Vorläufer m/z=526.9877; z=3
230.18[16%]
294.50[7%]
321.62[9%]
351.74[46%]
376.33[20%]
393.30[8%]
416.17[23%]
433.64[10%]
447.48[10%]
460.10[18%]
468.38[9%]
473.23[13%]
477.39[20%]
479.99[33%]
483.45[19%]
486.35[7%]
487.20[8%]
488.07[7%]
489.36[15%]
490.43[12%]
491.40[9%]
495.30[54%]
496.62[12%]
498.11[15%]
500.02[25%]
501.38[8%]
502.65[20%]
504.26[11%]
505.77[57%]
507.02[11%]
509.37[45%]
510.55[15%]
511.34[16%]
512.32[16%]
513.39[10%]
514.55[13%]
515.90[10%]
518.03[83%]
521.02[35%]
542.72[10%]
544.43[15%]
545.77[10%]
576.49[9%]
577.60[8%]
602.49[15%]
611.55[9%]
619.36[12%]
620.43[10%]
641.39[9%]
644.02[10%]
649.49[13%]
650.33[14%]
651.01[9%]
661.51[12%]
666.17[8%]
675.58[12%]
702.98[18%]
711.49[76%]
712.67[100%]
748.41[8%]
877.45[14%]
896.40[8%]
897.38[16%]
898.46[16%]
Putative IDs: {"[TMT6plex]-K[TMT6plex]DEQMLK[TMT6plex]": "99%"}
Modifications: a TMT 6/10/11-plex tag on the N-terminus, a TMT 6/10/11-plex tag on K1 and a TMT 6/10/11-plex tag on K7 | Formula: C61[13C]12H126N13[15N]3O19S | Mass error: -0.4 ppm | Share of listed intensity explained: 17% | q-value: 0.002 | From protein: Importin subunit alpha-1 (Kpna2, P52293) | Organism: Mus musculus | Precursor neutral mass: 1577.941 Da | Order not fixed by the main ion series: none
Fragment matches: 294.50: b1(2+), 351.74: b2(2+), 376.33: y1, 479.99: b4(2+), 489.36: y2, 521.02: precursor-H2O(3+), 545.77: b5(2+), 602.49: b6(2+) or y3-H2O, 748.41: y4, 877.45: y5

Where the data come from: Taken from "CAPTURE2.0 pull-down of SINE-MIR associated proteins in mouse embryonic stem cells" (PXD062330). The material is from Mus musculus. The peptides result from digestion with trypsin. Instrument and fragmentation method: Orbitrap Eclipse, CID. Fragments were measured at unit resolution, so match them within 0.5 m/z.